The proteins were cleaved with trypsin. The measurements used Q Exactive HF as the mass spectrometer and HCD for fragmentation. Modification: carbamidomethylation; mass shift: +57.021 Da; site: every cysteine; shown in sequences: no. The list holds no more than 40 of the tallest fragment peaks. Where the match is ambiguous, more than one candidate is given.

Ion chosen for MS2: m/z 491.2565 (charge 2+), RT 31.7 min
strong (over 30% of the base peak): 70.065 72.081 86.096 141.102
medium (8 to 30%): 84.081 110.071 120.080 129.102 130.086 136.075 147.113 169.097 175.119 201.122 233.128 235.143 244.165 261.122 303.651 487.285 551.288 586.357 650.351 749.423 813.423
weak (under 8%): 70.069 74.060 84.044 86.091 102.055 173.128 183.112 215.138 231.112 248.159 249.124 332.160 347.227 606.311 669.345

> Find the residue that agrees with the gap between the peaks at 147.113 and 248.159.
They sit 101.046 apart, and that matches threonine (T) (residue mass 101.048).

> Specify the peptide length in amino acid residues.
9 residues in total.

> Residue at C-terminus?
K, that is, lysine.

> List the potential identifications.
APYVGM(+15.99)VTK
Estimated probability: 99%
Next best: none found

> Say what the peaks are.
y1 +K 147.113 | y2 +T 248.159 | y3 +V 347.227 | y5 +GM(+15.99) 551.288 | y6 +V 650.351 | y7 +Y 813.423 | b2 +AP 169.097 | b3 +Y 332.160 | y1-H2O 129.102 | y1-NH3 130.086 | y5-CH4SO 487.285 | y6-CH4SO 586.357 | a2 141.102 | int VT-CO 173.128 | int VT-H2O 183.112 | int VT 201.122 | int PY-CO 233.128 | int PY 261.122 | imm P 70.065 | imm V 72.081 | imm T 74.060 | imm K-NH3 84.081 | imm Y 136.075

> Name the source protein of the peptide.
CCR4-NOT transcription complex subunit 2 (CNOT2, Q9NZN8, Homo sapiens), residues 256 to 264.

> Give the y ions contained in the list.
y1, y2, y3, y5, y6 and y7.